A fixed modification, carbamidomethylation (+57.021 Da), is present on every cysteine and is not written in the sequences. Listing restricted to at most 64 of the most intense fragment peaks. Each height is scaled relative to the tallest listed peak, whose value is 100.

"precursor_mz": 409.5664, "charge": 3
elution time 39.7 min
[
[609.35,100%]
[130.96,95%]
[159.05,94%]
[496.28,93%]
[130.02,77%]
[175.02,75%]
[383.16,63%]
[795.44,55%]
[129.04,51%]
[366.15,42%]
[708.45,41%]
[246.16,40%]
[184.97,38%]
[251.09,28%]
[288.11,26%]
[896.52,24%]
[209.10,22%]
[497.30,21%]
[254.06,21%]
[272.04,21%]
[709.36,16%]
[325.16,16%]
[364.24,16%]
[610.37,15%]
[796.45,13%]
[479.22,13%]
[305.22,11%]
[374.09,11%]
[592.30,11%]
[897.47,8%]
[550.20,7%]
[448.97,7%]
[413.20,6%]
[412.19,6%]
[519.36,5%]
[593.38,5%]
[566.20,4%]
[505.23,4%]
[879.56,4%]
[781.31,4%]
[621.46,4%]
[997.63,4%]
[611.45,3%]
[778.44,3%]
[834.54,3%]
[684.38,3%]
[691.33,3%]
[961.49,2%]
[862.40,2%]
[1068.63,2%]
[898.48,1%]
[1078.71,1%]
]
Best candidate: ASATTSVILHAR, 99%
Modifications: none
Elemental formula: C52H91N17O17
Calculated monoisotopic mass: 1225.6779 Da
Intensity explained: 72%
Bond coverage: 10 of 11
Taxon: Danio rerio
Measured neutral mass: 1225.677 Da
Peak identities:
y5 609.35
a2 130.96
b2 159.05
y4 496.28
y1 175.02
y3 383.16
y7 795.44
b8++ 366.15
y6 708.45
y2 246.16
b6-H2O++ 251.09
y8 896.52
y4 isotope 497.30
y6 isotope 709.36
y5 isotope 610.37
y7 isotope 796.45
y4-NH3 479.22
y5++ 305.22
y5-NH3 592.30
y8 isotope 897.47
y8++ 448.97
b6 519.36
y5-NH3 isotope 593.38
y8-NH3 879.56
y9 997.63
y7-NH3 778.44
y6-NH3 691.33
y10 1068.63

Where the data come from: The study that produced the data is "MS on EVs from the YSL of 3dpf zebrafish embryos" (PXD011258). The sample material stems from Danio rerio. The peptides come from proteins digested with trypsin. The peptide ions were fragmented by HCD; the mass spectrometer was LTQ Orbitrap. Fragment tolerance: 0.5 m/z.